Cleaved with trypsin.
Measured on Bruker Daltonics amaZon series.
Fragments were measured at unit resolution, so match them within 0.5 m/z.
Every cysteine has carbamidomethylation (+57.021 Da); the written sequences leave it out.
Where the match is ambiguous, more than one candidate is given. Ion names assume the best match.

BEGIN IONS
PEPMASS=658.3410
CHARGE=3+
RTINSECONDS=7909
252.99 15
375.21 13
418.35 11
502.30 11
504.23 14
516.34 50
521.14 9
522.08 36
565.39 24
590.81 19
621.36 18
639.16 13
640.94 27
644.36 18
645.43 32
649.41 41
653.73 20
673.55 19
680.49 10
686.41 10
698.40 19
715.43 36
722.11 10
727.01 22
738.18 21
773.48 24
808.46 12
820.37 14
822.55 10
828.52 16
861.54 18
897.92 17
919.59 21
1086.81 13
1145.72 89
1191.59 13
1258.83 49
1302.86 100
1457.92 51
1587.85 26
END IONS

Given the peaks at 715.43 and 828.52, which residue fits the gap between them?
The distance between the peaks is 113.09, which fits the residue mass of leucine or isoleucine (L/I), 113.08.

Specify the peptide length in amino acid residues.
Peptide length = 17 residues.

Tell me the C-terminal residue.
Arginine, symbol R.

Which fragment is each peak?
y4 = 516.34; y5 = 644.36; y6 = 715.43; y7 = 828.52; y11(2+) = 645.43; b7 = 820.37; b8 = 919.59; b10 = 1145.72; b11 = 1258.83; b13 = 1457.92; y6-NH3 = 698.40

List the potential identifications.
DHPDAFHVLLIAQEPDR [99%]

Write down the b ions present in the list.
b7, b8, b10, b11 and b13.